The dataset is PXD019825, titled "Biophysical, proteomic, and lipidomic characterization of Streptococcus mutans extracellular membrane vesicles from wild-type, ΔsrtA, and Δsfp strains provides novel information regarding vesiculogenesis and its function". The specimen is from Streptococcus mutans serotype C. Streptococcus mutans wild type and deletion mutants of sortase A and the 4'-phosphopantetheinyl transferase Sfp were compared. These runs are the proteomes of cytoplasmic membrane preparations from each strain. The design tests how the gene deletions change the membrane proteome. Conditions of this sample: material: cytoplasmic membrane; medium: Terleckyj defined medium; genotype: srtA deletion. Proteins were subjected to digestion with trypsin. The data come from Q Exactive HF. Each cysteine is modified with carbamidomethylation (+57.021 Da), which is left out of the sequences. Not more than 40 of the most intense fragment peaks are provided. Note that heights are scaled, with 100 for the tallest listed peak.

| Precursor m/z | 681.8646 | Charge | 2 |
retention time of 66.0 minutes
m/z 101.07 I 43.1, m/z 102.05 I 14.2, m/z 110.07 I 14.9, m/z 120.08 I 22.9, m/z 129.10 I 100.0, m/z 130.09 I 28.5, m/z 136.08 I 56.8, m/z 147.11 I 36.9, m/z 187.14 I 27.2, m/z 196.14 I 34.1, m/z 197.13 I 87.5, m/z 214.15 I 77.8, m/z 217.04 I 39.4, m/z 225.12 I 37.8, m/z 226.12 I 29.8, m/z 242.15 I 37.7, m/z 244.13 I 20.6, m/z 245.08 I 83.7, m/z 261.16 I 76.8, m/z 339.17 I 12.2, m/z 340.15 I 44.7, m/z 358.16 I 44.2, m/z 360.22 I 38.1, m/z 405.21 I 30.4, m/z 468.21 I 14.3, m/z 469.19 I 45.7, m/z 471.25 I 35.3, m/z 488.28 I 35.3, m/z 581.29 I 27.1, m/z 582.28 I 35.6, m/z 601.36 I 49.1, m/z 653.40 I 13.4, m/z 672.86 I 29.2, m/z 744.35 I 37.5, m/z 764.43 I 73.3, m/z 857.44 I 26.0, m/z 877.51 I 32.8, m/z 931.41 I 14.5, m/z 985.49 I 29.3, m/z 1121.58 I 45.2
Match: QLDELYLQVNK (99%)
Modifications: none; Precursor mass error: -3.3 ppm; Backbone bonds with an ion: 8 of 10; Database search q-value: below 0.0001; Taxon: Streptococcus mutans; Neutral mass: 1361.715 Da; Order not fixed by the main ion series: Q1-L2, D3-E4
Peaks accounted for: 147.11 (y1 +K); 261.16 (y2 +N); 360.22 (y3 +V); 488.28 (y4 +Q); 601.36 (y5 +L); 764.43 (y6 +Y); 877.51 (y7 +L); 1121.58 (y9 +DE); 242.15 (b2 +QL); 129.10 (y1-H2O); 130.09 (y1-NH3); 244.13 (y2-NH3); 471.25 (y4-NH3); 225.12 (b2-NH3); 339.17 (b3-H2O); 340.15 (b3-NH3); 468.21 (b4-H2O); 469.19 (b4-NH3); 581.29 (b5-H2O); 744.35 (b6-H2O); 857.44 (b7-H2O); 985.49 (b8-H2O); 101.07 (a1); 214.15 (a2); 672.86 (precursor-H2O^2); 245.08 (internal DE); 358.16 (internal LDE); 405.21 (internal YLQ); 102.05 (immonium E); 136.08 (immonium Y)